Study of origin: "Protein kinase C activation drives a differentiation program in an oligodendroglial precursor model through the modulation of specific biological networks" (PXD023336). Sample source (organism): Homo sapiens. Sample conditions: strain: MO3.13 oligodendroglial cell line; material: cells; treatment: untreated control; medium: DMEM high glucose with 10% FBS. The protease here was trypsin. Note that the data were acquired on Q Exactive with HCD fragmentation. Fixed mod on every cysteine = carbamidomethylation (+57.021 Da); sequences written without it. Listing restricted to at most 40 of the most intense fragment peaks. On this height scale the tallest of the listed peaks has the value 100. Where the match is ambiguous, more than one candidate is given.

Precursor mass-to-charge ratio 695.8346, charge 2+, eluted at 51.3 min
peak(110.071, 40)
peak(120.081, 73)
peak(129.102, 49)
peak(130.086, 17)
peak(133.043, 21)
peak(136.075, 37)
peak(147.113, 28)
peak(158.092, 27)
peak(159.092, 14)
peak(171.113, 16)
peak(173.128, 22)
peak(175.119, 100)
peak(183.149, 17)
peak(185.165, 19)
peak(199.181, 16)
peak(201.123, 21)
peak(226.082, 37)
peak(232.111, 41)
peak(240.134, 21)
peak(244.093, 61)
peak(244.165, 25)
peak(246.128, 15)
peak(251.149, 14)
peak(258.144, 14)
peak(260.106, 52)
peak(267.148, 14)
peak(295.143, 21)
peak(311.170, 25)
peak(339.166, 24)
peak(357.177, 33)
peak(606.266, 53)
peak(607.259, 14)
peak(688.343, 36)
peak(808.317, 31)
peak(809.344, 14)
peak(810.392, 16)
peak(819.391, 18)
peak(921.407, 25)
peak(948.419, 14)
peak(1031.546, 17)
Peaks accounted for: 133.043 = immonium C(cam) | 158.092 = y1-NH3 | 175.119 = y1 | 226.082 = b2-H2O | 244.093 = b2 | 339.166 = b3-H2O | 357.177 = b3 | 606.266 = y5 | 808.317 = y7 | 921.407 = y8
Rank 1: ENLLLSDSPSCR, 0.99
Mods: only the fixed ones; Elemental formula: C56H95N17O22S; Precursor mass error: -0.8 ppm; Share of listed intensity explained: 36%; Bonds covered: 6 of 11; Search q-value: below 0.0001; Order not fixed by the main ion series: E1-N2, S6-D7, S8-C11